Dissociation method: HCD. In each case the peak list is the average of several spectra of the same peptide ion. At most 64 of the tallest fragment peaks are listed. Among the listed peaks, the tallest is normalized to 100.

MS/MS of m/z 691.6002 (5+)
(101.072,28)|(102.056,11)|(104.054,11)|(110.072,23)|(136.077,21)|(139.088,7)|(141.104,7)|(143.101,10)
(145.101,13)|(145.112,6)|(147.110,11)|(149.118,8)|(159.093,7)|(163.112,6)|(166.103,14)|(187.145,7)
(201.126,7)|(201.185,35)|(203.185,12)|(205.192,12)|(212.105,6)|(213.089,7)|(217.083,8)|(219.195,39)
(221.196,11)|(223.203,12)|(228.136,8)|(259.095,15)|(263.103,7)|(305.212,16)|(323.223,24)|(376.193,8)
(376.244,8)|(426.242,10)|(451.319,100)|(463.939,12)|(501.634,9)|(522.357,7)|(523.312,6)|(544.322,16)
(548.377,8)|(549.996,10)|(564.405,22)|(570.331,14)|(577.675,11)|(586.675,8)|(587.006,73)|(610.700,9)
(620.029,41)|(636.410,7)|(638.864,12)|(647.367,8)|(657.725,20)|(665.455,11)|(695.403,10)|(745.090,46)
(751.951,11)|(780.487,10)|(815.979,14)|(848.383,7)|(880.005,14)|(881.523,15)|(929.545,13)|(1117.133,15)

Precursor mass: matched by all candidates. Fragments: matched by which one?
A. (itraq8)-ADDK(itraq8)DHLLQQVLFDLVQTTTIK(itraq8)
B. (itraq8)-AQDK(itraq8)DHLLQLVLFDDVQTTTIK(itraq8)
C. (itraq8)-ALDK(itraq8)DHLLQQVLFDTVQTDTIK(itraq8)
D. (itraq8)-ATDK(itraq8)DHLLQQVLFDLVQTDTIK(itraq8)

Candidate D, (itraq8)-ATDK(itraq8)DHLLQQVLFDLVQTDTIK(itraq8).

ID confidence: firm
Fragment assignments:
- 451.32: y1
- 587.01: b10 3+
- 745.09: b14 3+
- 620.03: b11 3+
- 101.07: imm. Q
- 110.07: imm. H
- 564.41: y2
- 657.73: b12 3+
- 544.32: b9 3+
- 305.21: whole tag
- 881.52: y5
- 1117.13: b14 2+
- 570.33: b5 2+
- 880.01: b10 2+
- 815.98: b9 2+
- 929.55: b11 2+
- 463.94: b7 3+
- 638.86: b6 2+
- 665.46: y3
- 751.95: b8 2+
- 780.49: y4
- 426.24: b6 3+
- 695.40: b7 2+
- 501.63: b8 3+
- 376.19: int. LFD
- 217.08: int. TD
- 228.14: int. QV
- 263.10: int. FD